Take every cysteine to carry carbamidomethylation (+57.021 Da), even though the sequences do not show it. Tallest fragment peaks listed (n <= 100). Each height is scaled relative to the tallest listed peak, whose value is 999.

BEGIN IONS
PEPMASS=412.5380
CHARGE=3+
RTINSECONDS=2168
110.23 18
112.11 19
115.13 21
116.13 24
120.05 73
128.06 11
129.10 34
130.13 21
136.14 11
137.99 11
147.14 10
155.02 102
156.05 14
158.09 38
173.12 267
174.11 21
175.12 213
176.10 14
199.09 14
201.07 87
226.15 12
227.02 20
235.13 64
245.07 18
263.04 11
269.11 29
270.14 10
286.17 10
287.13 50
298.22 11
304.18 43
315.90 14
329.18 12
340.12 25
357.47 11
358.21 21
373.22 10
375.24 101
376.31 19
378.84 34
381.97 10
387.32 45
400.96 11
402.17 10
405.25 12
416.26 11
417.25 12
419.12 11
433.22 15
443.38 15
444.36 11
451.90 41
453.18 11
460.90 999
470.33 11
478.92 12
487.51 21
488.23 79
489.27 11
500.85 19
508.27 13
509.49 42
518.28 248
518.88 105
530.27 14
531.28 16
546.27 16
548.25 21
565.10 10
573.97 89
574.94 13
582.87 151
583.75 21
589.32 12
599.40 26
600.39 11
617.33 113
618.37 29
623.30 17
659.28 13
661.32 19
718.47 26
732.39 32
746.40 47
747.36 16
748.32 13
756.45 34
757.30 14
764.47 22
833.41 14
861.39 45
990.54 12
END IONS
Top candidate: AEDFREIAER
Est. probability: 99%
Other candidates: nothing close
Modifications: none | Molecular formula: C52H82N16O19 | Calculated mass: 1234.5942 Da | Explained intensity: 67% | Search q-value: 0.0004 | Residues the ladder does not order: none
Annotation:
immonium F 120.05
y1-NH3 158.09
a2 173.12
y1 175.12
b2 201.07
y2-NH3 287.13
y2 304.18
y3-NH3 358.21
y3 375.24
y3 13C 376.31
y6 2+ 387.32
y7-H2O 2+ 451.90
y7 2+ 460.90
y4 488.23
y4 13C 489.27
y8 2+ 518.28
y9-H2O 2+ 573.97
y9 2+ 582.87
y5 617.33
y5 13C 618.37
y6-NH3 756.45
y6-NH3 13C 757.30
b7 861.39

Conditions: The study covers Rhizobium sp. Leaf68 and Sphingomonas sp. Leaf257. For digestion, trypsin was used. The spectra come from Orbitrap Fusion, and fragmentation was by HCD. Fragments were measured at unit resolution, so match them within 0.5 m/z.